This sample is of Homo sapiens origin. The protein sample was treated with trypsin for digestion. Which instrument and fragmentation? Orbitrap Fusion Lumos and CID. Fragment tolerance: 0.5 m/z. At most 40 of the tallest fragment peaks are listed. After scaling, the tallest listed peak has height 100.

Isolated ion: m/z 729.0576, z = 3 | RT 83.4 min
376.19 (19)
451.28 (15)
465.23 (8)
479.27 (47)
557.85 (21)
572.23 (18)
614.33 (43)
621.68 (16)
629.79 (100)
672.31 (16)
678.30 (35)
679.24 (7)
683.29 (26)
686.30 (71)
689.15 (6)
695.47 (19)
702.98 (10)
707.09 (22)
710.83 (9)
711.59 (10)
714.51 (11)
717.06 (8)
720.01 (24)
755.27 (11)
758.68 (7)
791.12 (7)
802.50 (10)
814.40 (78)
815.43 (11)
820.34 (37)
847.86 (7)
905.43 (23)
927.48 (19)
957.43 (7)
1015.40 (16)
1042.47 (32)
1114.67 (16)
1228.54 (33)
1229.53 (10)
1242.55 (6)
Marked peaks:
y4: 376.19
y8: 814.40
y9 +L: 927.48
y10 +D: 1042.47
y11 +W: 1228.54
y12++ +H: 683.29
b5: 820.34
b6 +H: 957.43
b7++ +W: 572.23
b8++ +D: 629.79
b9++ +L: 686.30
b12++ +PLI: 847.86
b13++ +D: 905.43
a2 or b6++: 479.27
y8 iso1: 815.43
y11 iso1: 1229.53
Call: (tmtpro)-DSVTLHWDLPLIDGGSR [99%]
Formula: C91[13C]7H154N24[15N]2O30
Calculated monoisotopic mass: 2184.1500 Da
Error: +0.5 ppm
Matched intensity: 60%
Bonds covered: 7 of 16
Source protein: Titin (TTN, Q8WZ42)
Location: 21809-21825
Protein's organism: Homo sapiens
Observed mass: 2184.151 Da
Residues the ladder does not order: D1-L5, P10-I12, G14-R17